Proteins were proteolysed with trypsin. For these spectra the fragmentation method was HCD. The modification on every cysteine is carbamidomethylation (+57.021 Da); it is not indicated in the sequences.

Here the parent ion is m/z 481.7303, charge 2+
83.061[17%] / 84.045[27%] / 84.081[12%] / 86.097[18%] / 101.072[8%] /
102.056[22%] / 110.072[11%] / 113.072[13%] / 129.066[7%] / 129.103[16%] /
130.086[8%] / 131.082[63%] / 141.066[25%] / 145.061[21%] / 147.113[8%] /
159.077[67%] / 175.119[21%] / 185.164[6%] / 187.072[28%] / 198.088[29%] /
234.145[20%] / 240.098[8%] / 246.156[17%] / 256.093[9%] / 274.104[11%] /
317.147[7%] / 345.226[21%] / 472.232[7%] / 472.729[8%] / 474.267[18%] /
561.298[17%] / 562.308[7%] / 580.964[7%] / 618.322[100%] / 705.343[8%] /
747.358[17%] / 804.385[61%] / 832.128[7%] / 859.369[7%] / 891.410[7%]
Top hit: ASGEGSEVAR (0.99)
Monoisotopic mass: 961.4465 Da
Mass error: -0.5 ppm
Matched intensity: 75%
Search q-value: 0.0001
Fragment ions: y1 +R (175.12); y2 +A (246.16); y3 +V (345.23); y4 +E (474.27); y5 +S (561.30); y6 +G (618.32); y7 +E (747.36); y8 +G (804.39); y9 +S (891.41); b2 +AS (159.08); b2-H2O (141.07); b3-H2O (198.09); a2 (131.08); parent-H2O(2+) (472.73); internal SG (145.06); internal GE (187.07); internal SGE-H2O (256.09); internal SGE (274.10); Imm-E-H2O (84.05); Imm-E (102.06)